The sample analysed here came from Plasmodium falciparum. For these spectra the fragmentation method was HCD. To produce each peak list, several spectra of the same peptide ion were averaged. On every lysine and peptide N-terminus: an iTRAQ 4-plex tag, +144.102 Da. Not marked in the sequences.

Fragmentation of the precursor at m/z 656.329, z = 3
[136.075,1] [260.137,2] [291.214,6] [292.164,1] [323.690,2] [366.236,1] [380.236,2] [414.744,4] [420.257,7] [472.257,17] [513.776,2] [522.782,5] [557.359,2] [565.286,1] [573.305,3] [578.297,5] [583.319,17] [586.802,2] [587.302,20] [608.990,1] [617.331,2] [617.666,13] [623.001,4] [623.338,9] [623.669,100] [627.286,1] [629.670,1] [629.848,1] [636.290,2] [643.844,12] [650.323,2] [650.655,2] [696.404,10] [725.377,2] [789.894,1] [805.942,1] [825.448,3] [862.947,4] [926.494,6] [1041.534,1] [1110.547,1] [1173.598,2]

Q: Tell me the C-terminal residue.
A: That is lysine (K).

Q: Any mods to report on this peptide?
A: Yes, specifically phosphorylation on S5.

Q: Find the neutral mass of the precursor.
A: The neutral mass is 1965.965 Da, from (m/z − 1.00728) × 3.

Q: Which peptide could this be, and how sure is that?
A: DKNLS(ph)DTELYEK (confidence 99%)

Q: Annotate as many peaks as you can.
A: 623.669 [prec-H3PO4+++], 587.302 [b8-H3PO4++], 472.257 [b6-H3PO4++], 583.319 [y3], 643.844 [b9-H3PO4++], 696.404 [y4], 420.257 [y2], 291.214 [y1], 522.782 [b7-H3PO4++], 414.744 [b5-H3PO4++], 825.448 [y5], 380.236 [b4++], 725.377 [b10-H3PO4++], 650.655 [prec-NH3+++], 636.290 [b8++], 1173.598 [b8-H3PO4], 323.690 [b3++], 260.137 [b1], 650.323 [prec-H2O+++], 292.164 [y3++], 1041.534 [y7], 1110.547 [y8-H3PO4], 789.894 [b11-H3PO4++], 136.075 [Imm-Y], 627.286 [b8-H2O++]